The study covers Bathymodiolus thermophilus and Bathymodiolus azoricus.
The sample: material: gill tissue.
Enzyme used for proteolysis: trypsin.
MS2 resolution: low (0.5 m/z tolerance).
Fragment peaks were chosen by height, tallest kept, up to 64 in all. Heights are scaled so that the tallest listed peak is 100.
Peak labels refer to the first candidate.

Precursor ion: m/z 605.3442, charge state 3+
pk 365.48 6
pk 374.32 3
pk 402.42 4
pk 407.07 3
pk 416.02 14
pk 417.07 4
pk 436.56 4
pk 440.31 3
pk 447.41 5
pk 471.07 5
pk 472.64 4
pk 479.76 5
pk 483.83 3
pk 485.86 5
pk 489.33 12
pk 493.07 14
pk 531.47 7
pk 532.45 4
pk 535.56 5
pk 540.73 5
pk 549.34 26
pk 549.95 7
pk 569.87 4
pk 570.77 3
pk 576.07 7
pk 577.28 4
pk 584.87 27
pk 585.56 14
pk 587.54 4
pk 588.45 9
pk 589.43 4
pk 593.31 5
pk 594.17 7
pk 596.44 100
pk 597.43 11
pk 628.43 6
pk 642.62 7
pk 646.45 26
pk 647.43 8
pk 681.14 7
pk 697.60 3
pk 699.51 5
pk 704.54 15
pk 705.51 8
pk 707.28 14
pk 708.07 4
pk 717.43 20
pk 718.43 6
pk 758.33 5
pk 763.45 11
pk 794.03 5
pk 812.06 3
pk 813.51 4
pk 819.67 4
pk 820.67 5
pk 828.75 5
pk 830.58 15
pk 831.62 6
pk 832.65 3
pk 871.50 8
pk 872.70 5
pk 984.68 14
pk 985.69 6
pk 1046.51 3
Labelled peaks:
- y3, 402.42
- y7(2+), 416.02
- b9(2+), 493.07
- y4, 531.47
- b10(2+), 549.34
- b11(2+), 584.87
- y5-H2O, 628.43
- y5, 646.45
- y5 13C, 647.43
- b13(2+), 707.28
- y6, 717.43
- y6 13C, 718.43
- b14(2+), 763.45
- y7-NH3, 813.51
- y7, 830.58
- y7 13C, 831.62
- b9, 984.68
- b9 13C, 985.69
Peptide: KGPIFTNLLLADEINR
Confidence: 0.99
Molecular formula: C82H136N22O24
Matched intensity: 39%
Backbone bonds with an ion: 6 of 15
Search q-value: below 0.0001
Stretches of unproven order: K1-L9, N15-R16